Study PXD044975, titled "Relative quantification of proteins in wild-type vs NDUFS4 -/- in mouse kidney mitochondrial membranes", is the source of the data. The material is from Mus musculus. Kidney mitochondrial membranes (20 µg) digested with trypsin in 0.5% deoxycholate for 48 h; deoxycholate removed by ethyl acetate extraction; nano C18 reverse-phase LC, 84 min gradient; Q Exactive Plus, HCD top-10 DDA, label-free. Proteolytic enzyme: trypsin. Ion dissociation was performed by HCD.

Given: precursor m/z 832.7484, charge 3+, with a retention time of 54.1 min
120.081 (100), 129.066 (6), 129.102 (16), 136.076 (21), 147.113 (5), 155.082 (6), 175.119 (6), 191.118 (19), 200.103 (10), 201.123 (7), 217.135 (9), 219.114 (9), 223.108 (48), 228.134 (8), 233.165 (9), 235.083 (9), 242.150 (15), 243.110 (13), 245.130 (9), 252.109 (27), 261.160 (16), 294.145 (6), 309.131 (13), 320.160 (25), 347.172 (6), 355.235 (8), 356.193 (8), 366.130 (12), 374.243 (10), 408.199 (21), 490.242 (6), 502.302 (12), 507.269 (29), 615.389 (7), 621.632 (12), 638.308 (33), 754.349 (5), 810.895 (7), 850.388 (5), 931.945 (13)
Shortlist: {"NHGVVMPDANKENTLNQLVGAAFG": "90%"}
PTMs: none; Calculated mass: 2495.2227 Da; Matched intensity: 70%; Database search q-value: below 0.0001; Order not shown by the fragments: N1-H2, P7-D8, A9-T14, N16-Q17, L18-A21, F23-G24
Matched peaks:
120.081	F immonium
129.066	internal-GA
191.118	internal-AF-CO
200.103	internal-GAA
219.114	internal-AF
223.108	y2+
228.134	internal-LN
235.083	b2-NH3+
242.150	internal-QL
243.110	internal-NQ
245.130	b5-H2O++
252.109	b2+
294.145	y3+
309.131	b3+
347.172	y4-H2O+
356.193	internal-LNQ
408.199	b4+
490.242	b5-NH3+
507.269	b5+
638.308	b6+
754.349	b14++
810.895	b15++
850.388	b8+
931.945	b17++